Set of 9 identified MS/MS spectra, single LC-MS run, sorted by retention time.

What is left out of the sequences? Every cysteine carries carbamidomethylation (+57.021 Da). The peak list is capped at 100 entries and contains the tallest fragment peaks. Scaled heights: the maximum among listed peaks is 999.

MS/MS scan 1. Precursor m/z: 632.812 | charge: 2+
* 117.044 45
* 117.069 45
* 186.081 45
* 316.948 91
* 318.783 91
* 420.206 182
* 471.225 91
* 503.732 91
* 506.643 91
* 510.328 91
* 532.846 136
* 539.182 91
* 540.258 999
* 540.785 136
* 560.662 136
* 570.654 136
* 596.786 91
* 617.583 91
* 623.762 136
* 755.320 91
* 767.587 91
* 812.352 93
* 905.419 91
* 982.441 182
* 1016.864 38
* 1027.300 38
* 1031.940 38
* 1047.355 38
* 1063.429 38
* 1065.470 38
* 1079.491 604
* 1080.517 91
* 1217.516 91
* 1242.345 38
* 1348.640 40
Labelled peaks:
| m/z | ion |
|---|---|
| 420.206 | y4 |
| 755.320 | y7 |
| 812.352 | y8 |
| 982.441 | y10 |
| 1079.491 | y11 |
| 540.258 | y11++ |
Best candidate: GKPGLGGYDSGEK
Confidence: 0.90
Chemical formula: C54H85N15O20
Cleavages seen: 5 of 12
From protein: Type I inositol polyphosphate 5-phosphatase (CEY00_Acc00370, A0A2R6S0H0)
Organism: Actinidia chinensis

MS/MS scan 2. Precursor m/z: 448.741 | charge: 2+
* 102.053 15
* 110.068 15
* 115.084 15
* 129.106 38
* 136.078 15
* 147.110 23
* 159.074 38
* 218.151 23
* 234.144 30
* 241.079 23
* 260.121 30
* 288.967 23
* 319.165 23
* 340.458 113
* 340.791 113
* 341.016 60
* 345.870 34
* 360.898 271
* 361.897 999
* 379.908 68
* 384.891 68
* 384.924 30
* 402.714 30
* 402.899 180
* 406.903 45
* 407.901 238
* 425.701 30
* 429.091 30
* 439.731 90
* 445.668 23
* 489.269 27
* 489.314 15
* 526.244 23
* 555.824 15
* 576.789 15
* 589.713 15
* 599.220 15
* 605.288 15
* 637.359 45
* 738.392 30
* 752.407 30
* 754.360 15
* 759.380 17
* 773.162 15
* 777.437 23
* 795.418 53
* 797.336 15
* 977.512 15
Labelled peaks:
| m/z | ion |
|---|---|
| 147.110 | y1 |
| 637.359 | y5 |
| 738.392 | y6 |
| 795.418 | y7 |
| 159.074 | b2 |
| 260.121 | b3 |
| 439.731 | parent-H2O++ |
| 102.053 | imm. E |
| 136.078 | imm. Y |
Best candidate: TGTYEVVK
Confidence: 0.90
Chemical formula: C40H65N9O14
Cleavages seen: 4 of 7
From protein: F-box protein (CEY00_Acc11734, A0A2R6R384)
Organism: Actinidia chinensis

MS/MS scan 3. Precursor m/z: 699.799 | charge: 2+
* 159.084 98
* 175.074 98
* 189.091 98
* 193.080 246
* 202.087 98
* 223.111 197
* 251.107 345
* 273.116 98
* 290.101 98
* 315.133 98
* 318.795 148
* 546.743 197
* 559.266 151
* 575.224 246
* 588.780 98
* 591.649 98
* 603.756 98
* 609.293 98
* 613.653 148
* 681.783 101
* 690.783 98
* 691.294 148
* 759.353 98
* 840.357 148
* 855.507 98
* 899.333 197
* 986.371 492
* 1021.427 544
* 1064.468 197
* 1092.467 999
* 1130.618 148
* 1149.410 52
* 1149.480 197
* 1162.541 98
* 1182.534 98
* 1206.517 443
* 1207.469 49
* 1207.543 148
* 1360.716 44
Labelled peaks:
| m/z | ion |
|---|---|
| 193.080 | y2 |
| 1182.534 | y10 |
| 559.266 | b4 |
| 1021.427 | b8 |
| 1092.467 | b9 |
| 546.743 | b9++ |
| 1206.517 | b10 |
| 603.756 | b10++ |
| 175.074 | y2-H2O |
| 290.101 | y3-NH3 |
| 840.357 | b7-H2O |
| 690.783 | parent-H2O++ |
| 691.294 | parent-NH3++ |
Best candidate: SEWRPDSYANSS
Confidence: 0.90
Chemical formula: C59H83N17O23
Cleavages seen: 5 of 11
From protein: Methyltransferase (CEY00_Acc10419, A0A2R6R5T7)
Organism: Actinidia chinensis

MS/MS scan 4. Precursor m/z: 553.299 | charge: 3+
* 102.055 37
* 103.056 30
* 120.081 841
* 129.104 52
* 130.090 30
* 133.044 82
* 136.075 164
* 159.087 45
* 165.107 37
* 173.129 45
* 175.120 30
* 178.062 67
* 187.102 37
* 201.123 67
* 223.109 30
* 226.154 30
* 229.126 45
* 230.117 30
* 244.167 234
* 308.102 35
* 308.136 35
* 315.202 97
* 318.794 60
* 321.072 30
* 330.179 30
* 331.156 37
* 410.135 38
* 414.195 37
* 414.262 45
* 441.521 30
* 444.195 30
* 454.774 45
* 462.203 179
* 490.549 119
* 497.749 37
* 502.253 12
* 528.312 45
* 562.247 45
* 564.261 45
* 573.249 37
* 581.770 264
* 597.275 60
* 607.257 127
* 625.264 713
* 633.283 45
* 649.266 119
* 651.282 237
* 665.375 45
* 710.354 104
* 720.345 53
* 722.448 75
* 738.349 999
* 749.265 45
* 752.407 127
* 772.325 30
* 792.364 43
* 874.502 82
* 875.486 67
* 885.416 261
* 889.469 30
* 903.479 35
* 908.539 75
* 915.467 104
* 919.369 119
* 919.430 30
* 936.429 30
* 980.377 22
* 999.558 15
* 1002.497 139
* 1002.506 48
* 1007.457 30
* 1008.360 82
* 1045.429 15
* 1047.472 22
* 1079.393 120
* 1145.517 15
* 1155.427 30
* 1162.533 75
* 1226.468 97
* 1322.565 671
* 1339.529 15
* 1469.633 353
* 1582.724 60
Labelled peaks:
| m/z | ion |
|---|---|
| 175.120 | y1 |
| 564.261 | y5 |
| 651.282 | y6 |
| 936.429 | y8 |
| 1007.457 | y9 |
| 722.448 | b7 |
| 908.539 | b8 |
| 454.774 | b8++ |
| 229.126 | y2-NH3 |
| 633.283 | y6-H2O |
| 133.044 | imm. C(cam) |
Best candidate: INKPVVAWVSGTCAR
Confidence: 0.90
Chemical formula: C73H120N22O20S
Cleavages seen: 6 of 14

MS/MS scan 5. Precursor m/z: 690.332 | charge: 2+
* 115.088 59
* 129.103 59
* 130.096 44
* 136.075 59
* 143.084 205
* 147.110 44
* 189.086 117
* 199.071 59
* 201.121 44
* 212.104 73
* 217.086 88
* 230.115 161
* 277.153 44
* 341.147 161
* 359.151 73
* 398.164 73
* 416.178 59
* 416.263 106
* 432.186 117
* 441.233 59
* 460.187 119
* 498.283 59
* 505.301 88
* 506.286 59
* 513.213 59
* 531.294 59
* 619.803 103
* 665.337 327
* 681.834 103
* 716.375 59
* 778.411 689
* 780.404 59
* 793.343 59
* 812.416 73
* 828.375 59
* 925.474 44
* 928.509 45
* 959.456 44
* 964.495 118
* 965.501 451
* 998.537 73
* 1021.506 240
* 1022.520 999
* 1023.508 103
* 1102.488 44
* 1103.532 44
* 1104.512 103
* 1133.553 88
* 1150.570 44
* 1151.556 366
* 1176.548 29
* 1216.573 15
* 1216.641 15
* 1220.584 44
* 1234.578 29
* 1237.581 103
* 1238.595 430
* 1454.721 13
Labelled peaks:
| m/z | ion |
|---|---|
| 505.301 | y5 |
| 665.337 | y6 |
| 778.411 | y7 |
| 964.495 | y8 |
| 1021.506 | y9 |
| 1150.570 | y10 |
| 1237.581 | y11 |
| 143.084 | b2 |
| 230.115 | b3 |
| 359.151 | b4 |
| 416.178 | b5 |
| 129.103 | y1-H2O |
| 1220.584 | y11-NH3 |
| 212.104 | b3-H2O |
| 341.147 | b4-H2O |
| 398.164 | b5-H2O |
| 115.088 | a2 |
| 681.834 | parent-NH3++ |
| 460.187 | internal SEGW |
Best candidate: AASEGWLCASSLK
Confidence: 0.99
Chemical formula: C59H94N16O20S
Cleavages seen: 7 of 12
From protein: Programmed cell death protein (CEY00_Acc23993, A0A2R6Q0T9)
Organism: Actinidia chinensis

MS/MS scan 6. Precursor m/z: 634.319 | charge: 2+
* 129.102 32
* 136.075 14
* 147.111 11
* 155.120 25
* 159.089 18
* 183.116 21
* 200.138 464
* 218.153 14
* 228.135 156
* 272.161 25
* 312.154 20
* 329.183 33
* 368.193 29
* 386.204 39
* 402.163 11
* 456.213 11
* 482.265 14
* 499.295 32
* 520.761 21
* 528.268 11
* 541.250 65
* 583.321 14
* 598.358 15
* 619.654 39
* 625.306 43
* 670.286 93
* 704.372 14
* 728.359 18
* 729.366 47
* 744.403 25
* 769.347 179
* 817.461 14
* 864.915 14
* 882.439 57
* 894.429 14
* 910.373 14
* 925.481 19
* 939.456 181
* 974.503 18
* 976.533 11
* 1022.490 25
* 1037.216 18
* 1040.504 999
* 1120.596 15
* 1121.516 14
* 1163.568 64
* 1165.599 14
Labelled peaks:
| m/z | ion |
|---|---|
| 147.111 | y1 |
| 218.153 | y2 |
| 541.250 | y4 |
| 670.286 | y5 |
| 769.347 | y6 |
| 882.439 | y7 |
| 939.456 | y8 |
| 1040.504 | y9 |
| 520.761 | y9++ |
| 228.135 | b2 |
| 329.183 | b3 |
| 386.204 | b4 |
| 499.295 | b5 |
| 598.358 | b6 |
| 1121.516 | b10 |
| 129.102 | y1-H2O |
| 1022.490 | y9-H2O |
| 312.154 | b3-NH3 |
| 368.193 | b4-H2O |
| 482.265 | b5-NH3 |
| 200.138 | a2 |
| 625.306 | parent-H2O++ |
| 272.161 | internal ITG |
| 136.075 | imm. Y |
Best candidate: NITGLVECYAK
Confidence: 0.99
Chemical formula: C55H90N14O18S
Cleavages seen: 8 of 10
From protein: Sucrose synthase (CEY00_Acc15261, A0A2R6QUA0)
Organism: Actinidia chinensis

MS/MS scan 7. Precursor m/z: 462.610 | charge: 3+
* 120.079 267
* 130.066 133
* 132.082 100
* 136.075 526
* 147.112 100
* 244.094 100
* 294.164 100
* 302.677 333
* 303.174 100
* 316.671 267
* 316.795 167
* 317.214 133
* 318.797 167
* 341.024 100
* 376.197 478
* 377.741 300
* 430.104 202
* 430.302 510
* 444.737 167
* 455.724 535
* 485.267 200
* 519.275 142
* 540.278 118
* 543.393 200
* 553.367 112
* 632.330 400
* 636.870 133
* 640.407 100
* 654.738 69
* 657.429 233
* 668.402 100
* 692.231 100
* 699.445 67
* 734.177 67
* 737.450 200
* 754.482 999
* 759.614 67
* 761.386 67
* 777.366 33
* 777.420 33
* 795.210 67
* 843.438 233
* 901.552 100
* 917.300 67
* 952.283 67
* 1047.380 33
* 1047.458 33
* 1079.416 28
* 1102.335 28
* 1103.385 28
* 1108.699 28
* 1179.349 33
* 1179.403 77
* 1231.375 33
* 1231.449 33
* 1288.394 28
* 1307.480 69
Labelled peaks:
| m/z | ion |
|---|---|
| 147.112 | y1 |
| 317.214 | y3 |
| 430.302 | y4 |
| 543.393 | y5 |
| 657.429 | y6 |
| 754.482 | y7 |
| 377.741 | y7++ |
| 901.552 | y8 |
| 636.870 | y11++ |
| 485.267 | b4 |
| 632.330 | b5 |
| 316.671 | b5++ |
| 843.438 | b7 |
| 640.407 | y6-NH3 |
| 737.450 | y7-NH3 |
| 244.094 | internal NE |
| 120.079 | imm. F |
Best candidate: LKNEFPNLLGIK
Confidence: 0.99
Chemical formula: C65H108N16O17
Cleavages seen: 8 of 11
From protein: UDP-4-keto-6-deoxy-D-glucose 3,5-epimerase/UDP-4-keto-L-rhamnose 4-keto-reductase (CEY00_Acc22397, A0A2R6Q2E2)
Organism: Actinidia chinensis

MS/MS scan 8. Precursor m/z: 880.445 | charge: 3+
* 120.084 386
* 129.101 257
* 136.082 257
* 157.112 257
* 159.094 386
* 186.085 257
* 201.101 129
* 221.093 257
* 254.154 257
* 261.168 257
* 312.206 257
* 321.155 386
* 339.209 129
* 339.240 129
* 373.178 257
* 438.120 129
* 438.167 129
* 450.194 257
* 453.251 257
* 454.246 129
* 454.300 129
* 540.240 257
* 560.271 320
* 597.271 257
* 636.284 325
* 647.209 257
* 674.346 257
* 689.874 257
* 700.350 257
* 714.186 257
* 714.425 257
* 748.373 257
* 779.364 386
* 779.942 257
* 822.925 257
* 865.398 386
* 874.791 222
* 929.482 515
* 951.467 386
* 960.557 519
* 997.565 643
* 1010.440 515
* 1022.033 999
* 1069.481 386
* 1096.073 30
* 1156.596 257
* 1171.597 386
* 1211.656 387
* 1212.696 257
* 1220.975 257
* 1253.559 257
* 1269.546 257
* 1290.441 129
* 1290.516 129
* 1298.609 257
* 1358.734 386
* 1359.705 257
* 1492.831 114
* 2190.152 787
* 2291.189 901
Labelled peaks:
| m/z | ion |
|---|---|
| 960.557 | y9 |
| 1211.656 | y11 |
| 1358.734 | y12 |
| 929.482 | y17++ |
| 1022.033 | y19++ |
| 2190.152 | y20 |
| 2291.189 | y21 |
| 186.085 | b3 |
| 450.194 | b5 |
| 597.271 | b6 |
| 1010.440 | b10 |
| 636.284 | b7-H2O |
Best candidate: GAGYTFGQDIASLFNHTNGLSLISR
Confidence: 0.90
Chemical formula: C117H179N33O37
Cleavages seen: 9 of 24
From protein: Serine/threonine-protein phosphatase (CEY00_Acc06283, A0A2R6RF95)
Organism: Actinidia chinensis

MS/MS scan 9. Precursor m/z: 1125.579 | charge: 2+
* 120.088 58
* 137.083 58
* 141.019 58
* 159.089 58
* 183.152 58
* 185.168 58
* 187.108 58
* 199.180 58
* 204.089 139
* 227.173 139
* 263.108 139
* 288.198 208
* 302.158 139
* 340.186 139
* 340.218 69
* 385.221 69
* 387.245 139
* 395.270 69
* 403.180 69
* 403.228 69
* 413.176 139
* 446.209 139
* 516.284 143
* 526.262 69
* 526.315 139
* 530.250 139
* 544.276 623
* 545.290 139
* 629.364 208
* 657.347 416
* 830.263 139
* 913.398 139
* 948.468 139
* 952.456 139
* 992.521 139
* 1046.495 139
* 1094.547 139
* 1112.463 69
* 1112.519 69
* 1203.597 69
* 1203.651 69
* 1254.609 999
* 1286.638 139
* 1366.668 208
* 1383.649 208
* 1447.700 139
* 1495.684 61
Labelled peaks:
| m/z | ion |
|---|---|
| 288.198 | y2 |
| 403.228 | y3 |
| 1254.609 | y9 |
| 1383.649 | y10 |
| 227.173 | b2 |
| 544.276 | b5 |
| 385.221 | y3-H2O |
| 526.262 | b5-H2O |
| 199.180 | a2 |
| 516.284 | a5 |
| 340.186 | internal PLE |
| 159.089 | imm. W |
Best candidate: ILEMGLPLEPYEWYLDLR
Confidence: 0.90
Chemical formula: C107H160N22O29S
Cleavages seen: 6 of 17

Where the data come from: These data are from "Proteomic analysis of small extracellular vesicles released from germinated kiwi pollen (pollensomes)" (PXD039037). Sample organism: Actinidia chinensis. Recorded for this sample: material: extracellular vesicles from pollen; treatment: germinated pollen; medium: germination medium (10% sucrose, boric acid, calcium nitrate). The proteins underwent trypsin digestion. Note that the instrument was TripleTOF 6600.